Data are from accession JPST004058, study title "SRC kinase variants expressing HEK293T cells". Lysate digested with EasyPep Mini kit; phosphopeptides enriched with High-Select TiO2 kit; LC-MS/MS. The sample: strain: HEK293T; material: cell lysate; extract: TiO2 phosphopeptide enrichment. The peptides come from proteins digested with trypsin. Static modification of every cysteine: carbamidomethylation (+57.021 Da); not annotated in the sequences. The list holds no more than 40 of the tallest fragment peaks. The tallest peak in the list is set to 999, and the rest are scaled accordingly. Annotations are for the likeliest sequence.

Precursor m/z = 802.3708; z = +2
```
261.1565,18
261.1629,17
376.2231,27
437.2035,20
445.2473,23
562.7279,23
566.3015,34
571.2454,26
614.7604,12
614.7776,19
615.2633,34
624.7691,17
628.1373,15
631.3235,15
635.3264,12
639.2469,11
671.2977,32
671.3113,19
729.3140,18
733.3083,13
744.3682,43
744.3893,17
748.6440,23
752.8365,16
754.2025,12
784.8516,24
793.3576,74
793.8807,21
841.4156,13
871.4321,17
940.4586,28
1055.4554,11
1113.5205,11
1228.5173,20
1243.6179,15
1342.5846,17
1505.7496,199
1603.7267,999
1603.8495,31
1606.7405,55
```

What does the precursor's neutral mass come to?
Take the m/z, subtract 1.00728, multiply what remains by 2, and you get 1602.727 Da.

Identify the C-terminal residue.
K, that is, lysine.

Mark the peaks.
y2+ 261.1565, y5+ 566.3015, y6+ 733.3083, y10++ 571.2454, y11+ 1228.5173, y11++ 614.7604, y12++ 671.2977, y13++ 752.8365, b3+ 376.2231, b8+ 871.4321, b13++ 729.3140, y6-H3PO4+ 635.3264, y10-NH3++ 562.7279, y12-H3PO4+ 1243.6179, b4-H2O+ 445.2473, b9-H3PO4+ 940.4586, p-H2O++ 793.3576, p+ 1603.7267

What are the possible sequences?
1. VYISSPHSS(+79.97)PAHNK	99%

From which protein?
WD repeat-containing protein 11 (WDR11, Q9BZH6), residues 201 to 214.

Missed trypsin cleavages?
No.

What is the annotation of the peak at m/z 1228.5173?
m/z 1228.5173 represents y11+, namely the last 11 residues (SSPHSSPAHNK), charge 1+.

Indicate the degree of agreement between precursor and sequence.
Theoretical m/z 802.3669; mass error +4.9 ppm.